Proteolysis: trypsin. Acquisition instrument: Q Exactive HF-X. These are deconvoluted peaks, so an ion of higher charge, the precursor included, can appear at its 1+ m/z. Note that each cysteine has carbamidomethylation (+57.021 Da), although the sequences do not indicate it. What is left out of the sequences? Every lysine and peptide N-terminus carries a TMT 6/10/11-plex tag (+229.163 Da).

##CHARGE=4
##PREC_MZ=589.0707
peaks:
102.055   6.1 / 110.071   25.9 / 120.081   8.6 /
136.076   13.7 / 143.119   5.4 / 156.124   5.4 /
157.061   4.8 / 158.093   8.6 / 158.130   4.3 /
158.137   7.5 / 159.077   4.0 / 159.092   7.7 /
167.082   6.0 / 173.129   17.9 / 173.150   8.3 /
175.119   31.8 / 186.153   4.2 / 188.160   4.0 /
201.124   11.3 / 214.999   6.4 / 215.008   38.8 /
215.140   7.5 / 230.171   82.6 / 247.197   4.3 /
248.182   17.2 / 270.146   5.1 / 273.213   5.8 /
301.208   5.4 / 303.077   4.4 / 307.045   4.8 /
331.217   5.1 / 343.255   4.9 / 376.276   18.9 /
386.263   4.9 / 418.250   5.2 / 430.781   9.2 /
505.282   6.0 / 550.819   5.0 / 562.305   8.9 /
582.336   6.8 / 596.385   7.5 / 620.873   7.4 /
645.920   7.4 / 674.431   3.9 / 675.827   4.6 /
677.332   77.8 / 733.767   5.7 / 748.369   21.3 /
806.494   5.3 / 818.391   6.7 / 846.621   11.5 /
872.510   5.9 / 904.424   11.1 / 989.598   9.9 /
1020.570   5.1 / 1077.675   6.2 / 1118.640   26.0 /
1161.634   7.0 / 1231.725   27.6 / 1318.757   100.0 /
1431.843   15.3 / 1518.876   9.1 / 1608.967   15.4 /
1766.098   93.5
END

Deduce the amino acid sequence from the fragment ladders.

The precursor ion (m/z 589.0707, charge 4+) has a neutral mass of 2352.254 Da.

From the C-terminus, the y series, with water plus one proton (19.018) as its origin:
y1 175.119: +156.101 = R
y ion 989.598: +814.479 = residues not identified by this step
y ion 1118.640: +129.042 = E
y ion 1231.725: +113.085 = L/I
y ion 1318.757: +87.032 = S
y ion 1431.843: +113.086 = L/I
y ion 1518.876: +87.033 = S
Remainder from the last y ion to MH+: 834.38 = residues not identified by this step

b series, reading in from the N-terminus, initial value a proton (1.007):
b1 331.217: +330.210 = T with the terminal +229.16
b2 418.250: +87.033 = S
b3 505.282: +87.032 = S
b4 562.305: +57.023 = G
b5 677.332: +115.027 = D
b6 748.369: +71.037 = A

Between the cleavages of b 748.369 and y 1518.876, by the precursor mass: 87.02 = S

Together the steps give TSSGDASSLSLE[gap 814.479]R, with each open stretch written as its mass. L = Leu or Ile.

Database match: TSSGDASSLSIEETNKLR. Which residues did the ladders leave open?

814.479 = ETNK[+229.1629]L (calculated 814.475)
The whole peptide comes to 2352.254 Da, against 2352.254 measured.

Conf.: very high
Peak annotations: 102.055 = immonium E, 158.093 = y1-NH3+, 159.077 = internal AS, 173.129 = internal SL-CO, 175.119 = y1+, 201.124 = internal SL, 230.171 = cleaved tag, 331.217 = b1+, 418.250 = b2+, 430.781 = y5++, 505.282 = b3+, 550.819 = y7-H2O++, 562.305 = b4+, 677.332 = b5+, 748.369 = b6+, 904.424 = b8-H2O+, 989.598 = y6+, 1118.640 = y7+, 1231.725 = y8+, 1318.757 = y9+, 1431.843 = y10+, 1518.876 = y11+